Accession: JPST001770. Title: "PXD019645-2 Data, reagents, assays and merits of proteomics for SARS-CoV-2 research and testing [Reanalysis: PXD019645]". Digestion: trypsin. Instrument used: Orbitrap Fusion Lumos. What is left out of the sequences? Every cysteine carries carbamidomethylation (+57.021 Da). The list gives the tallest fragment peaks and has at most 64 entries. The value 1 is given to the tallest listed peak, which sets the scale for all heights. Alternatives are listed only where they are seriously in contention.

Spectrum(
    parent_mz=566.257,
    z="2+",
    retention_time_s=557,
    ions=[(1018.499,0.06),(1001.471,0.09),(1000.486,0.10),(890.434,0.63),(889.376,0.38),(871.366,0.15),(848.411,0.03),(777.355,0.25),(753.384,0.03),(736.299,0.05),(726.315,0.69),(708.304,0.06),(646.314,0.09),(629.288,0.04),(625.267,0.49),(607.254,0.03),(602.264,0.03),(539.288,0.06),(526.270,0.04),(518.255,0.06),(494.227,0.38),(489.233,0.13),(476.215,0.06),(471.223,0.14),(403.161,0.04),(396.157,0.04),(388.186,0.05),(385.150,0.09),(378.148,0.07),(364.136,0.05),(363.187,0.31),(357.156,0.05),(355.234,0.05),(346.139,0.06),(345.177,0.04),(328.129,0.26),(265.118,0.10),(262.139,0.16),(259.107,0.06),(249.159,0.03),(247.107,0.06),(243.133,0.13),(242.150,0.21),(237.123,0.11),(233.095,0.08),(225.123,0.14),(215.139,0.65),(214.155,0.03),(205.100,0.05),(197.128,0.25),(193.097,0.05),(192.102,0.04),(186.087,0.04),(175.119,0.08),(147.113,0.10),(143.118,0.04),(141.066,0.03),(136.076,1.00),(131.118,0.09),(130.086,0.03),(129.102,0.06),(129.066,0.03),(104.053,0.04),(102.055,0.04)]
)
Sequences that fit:
1) ELYTMMTDK 0.99
PTMs: none
Formula: C48H78N10O17S2
Intensity explained: 64%
Bonds covered: 7 of 8
Fragment assignments:
136.076	immonium Y
726.315	y6
215.139	a2
625.267	y5
889.376	y7
494.227	y4
363.187	y3
262.139	y2
871.366	y7-H2O
225.123	b2-H2O
243.133	b2
489.233	b4-H2O
237.123	internal-YT-CO
265.118	internal-YT
147.113	y1
233.095	internal-TM
378.148	internal-YTM-H2O
129.102	y1-H2O
247.107	internal-YT-H2O
708.304	y6-H2O
476.215	y4-H2O
388.186	b3-H2O
364.136	internal-TMM
205.100	internal-TM-CO
104.053	immonium M
396.157	internal-YTM
102.055	a1
345.177	y3-H2O
607.254	y5-H2O
130.086	y1-NH3